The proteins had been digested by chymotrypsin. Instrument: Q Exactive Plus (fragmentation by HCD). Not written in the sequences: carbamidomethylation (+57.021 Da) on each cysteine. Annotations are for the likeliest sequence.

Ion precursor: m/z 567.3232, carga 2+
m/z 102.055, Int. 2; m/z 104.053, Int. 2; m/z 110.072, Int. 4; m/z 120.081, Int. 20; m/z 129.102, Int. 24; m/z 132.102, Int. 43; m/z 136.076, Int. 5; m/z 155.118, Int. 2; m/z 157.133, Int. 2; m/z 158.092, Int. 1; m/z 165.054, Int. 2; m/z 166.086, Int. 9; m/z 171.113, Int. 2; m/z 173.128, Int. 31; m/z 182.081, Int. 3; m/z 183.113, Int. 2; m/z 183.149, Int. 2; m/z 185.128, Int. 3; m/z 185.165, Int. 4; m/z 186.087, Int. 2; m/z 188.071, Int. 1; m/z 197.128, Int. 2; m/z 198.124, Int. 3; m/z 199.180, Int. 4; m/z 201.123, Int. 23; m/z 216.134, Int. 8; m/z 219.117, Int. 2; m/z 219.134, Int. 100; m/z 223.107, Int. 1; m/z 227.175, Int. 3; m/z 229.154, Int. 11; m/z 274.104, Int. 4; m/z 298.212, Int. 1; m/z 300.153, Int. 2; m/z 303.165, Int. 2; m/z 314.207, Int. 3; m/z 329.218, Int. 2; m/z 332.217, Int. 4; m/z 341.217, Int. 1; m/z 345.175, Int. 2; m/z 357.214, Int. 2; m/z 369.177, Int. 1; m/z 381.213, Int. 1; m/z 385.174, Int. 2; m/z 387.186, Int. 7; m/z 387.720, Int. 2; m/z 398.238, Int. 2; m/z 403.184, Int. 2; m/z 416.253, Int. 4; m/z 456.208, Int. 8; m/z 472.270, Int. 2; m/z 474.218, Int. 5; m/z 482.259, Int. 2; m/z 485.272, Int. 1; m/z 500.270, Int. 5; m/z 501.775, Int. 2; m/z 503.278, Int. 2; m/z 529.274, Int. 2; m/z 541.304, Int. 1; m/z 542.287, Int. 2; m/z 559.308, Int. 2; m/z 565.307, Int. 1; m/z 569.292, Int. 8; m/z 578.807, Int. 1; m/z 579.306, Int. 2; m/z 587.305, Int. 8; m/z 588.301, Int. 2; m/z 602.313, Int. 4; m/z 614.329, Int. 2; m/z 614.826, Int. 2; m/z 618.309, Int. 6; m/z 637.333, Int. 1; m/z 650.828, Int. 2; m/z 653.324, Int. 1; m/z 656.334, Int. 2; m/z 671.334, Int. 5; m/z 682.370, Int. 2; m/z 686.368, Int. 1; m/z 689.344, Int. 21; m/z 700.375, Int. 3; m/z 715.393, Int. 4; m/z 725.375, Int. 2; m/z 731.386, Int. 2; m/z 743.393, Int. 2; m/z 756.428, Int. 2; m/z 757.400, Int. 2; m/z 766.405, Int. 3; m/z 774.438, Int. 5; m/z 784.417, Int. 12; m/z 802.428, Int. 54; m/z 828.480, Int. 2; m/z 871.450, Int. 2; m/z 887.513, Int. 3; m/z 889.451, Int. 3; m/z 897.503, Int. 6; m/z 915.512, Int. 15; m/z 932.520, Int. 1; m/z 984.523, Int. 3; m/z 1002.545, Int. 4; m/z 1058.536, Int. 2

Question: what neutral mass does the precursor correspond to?
By the relation M = (m/z − 1.00728) × 2, M is 1132.632 Da.

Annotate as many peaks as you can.
132.102 y_1; 157.133 internal-AL-CO; 185.128 internal-AL; 198.124 b_2-H2O; 199.180 internal-LI-CO; 201.123 y_2-H2O; 216.134 b_2; 219.134 y_2; 227.175 internal-LI; 274.104 internal-SDA; 298.212 internal-ALI; 300.153 internal-DAL; 303.165 b_3; 314.207 y_3-H2O; 329.218 internal-KSL; 332.217 y_3; 345.175 b_7^2; 387.186 internal-LSDA; 398.238 b_4-H2O; 403.184 internal-SLSD; 416.253 b_4; 485.272 b_5-H2O; 501.775 b_10^2; 503.278 b_5; 618.309 b_6; 671.334 b_7-H2O; 689.344 b_7; 774.438 a_8; 784.417 b_8-H2O; 802.428 b_8; 887.513 a_9; 897.503 b_9-H2O; 915.512 b_9; 1002.545 b_10

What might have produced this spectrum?
#1 SKSLSDALISL	90%